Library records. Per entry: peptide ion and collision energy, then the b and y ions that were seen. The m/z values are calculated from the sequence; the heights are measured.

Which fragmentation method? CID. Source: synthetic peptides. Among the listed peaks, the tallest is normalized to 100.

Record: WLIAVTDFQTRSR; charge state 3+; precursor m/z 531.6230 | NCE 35
175.12 → 1 (y1); 209.63 → 1 (y3^2); 260.15 → 1 (y4^2); 262.15 → 1 (y2); 300.17 → 23 (b2);
324.18 → 1 (y5^2); 397.72 → 12 (y6^2); 413.25 → 6 (b3); 418.25 → 1 (y3); 455.23 → 10 (y7^2);
484.29 → 3 (b4); 505.75 → 9 (y8^2); 555.29 → 11 (y9^2); 583.36 → 2 (b5); 590.81 → 39 (y10^2);
647.35 → 100 (y11^2); 647.36 → 100 (y5); 666.36 → 2 (b11^2); 684.41 → 1 (b6); 703.89 → 20 (y12^2);
794.43 → 1 (y6); 799.43 → 1 (b7); 909.45 → 1 (y7); 946.50 → 1 (b8); 1010.50 → 1 (y8);
1074.56 → 1 (b9); 1180.61 → 1 (y10)

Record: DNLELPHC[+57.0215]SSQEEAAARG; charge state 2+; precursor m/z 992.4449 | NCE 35
303.18 → 1 (y3); 343.16 → 3 (b3); 374.21 → 2 (y4); 445.25 → 4 (y5); 472.20 → 7 (b4);
503.23 → 1 (y10^2); 574.29 → 4 (y6); 577.25 → 1 (b10^2); 583.25 → 1 (y11^2); 585.29 → 4 (b5);
641.28 → 1 (b11^2); 651.78 → 22 (y12^2); 682.34 → 1 (b6); 700.30 → 39 (y13^2); 703.34 → 4 (y7);
756.85 → 18 (y14^2); 770.32 → 1 (b13^2); 819.40 → 4 (b7); 821.37 → 4 (y15^2); 831.40 → 2 (y8);
841.36 → 13 (b15^2); 876.88 → 1 (b16^2); 877.91 → 7 (y16^2); 918.43 → 8 (y9); 934.93 → 25 (y17^2);
954.93 → 8 (b17^2); 979.43 → 4 (b8); 1005.46 → 15 (y10); 1066.46 → 2 (b9); 1153.49 → 1 (b10);
1165.49 → 22 (y11); 1281.55 → 2 (b11); 1302.55 → 8 (y12); 1399.60 → 100 (y13); 1410.60 → 4 (b12);
1512.69 → 6 (y14); 1539.64 → 3 (b13); 1610.68 → 2 (b14); 1641.73 → 1 (y15); 1681.71 → 2 (b15);
1752.75 → 2 (b16); 1754.81 → 1 (y16)

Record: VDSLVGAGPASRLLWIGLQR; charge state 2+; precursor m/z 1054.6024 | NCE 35
302.13 → 3 (b3); 303.18 → 2 (y2); 415.22 → 10 (b4); 416.26 → 7 (y3); 473.28 → 66 (y4);
514.29 → 4 (b5); 571.31 → 5 (b6); 586.37 → 46 (y5); 621.38 → 12 (y10^2); 642.35 → 8 (b7);
699.37 → 7 (b8); 705.42 → 24 (y12^2); 733.93 → 35 (y13^2); 761.92 → 9 (b15^2); 769.45 → 42 (y14^2);
772.45 → 95 (y6); 796.42 → 10 (b9); 797.96 → 63 (y15^2); 818.46 → 11 (b16^2); 846.98 → 11 (b17^2);
847.50 → 56 (y16^2); 867.46 → 19 (b10); 885.53 → 59 (y7); 903.52 → 6 (b18^2); 954.49 → 19 (b11);
967.55 → 7 (b19^2); 998.61 → 100 (y8); 1005.07 → 17 (y19^2); 1110.59 → 32 (b12); 1154.72 → 6 (y9);
1223.67 → 26 (b13); 1241.75 → 11 (y10); 1312.78 → 7 (y11); 1336.76 → 48 (b14); 1409.84 → 12 (y12);
1466.86 → 7 (y13); 1522.84 → 45 (b15); 1537.90 → 5 (y14); 1594.92 → 7 (y15); 1635.92 → 47 (b16);
1692.94 → 20 (b17); 1693.99 → 19 (y16); 1806.03 → 14 (b18); 1807.07 → 20 (y17); 1894.10 → 1 (y18);
1934.09 → 49 (b19)

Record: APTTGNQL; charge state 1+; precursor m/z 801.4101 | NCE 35
260.16 → 6 (y2); 270.14 → 1 (b3); 371.19 → 7 (b4); 374.20 → 9 (y3); 428.21 → 8 (b5);
431.22 → 4 (y4); 532.27 → 43 (y5); 542.26 → 41 (b6); 633.32 → 19 (y6); 670.32 → 100 (b7);
730.37 → 28 (y7)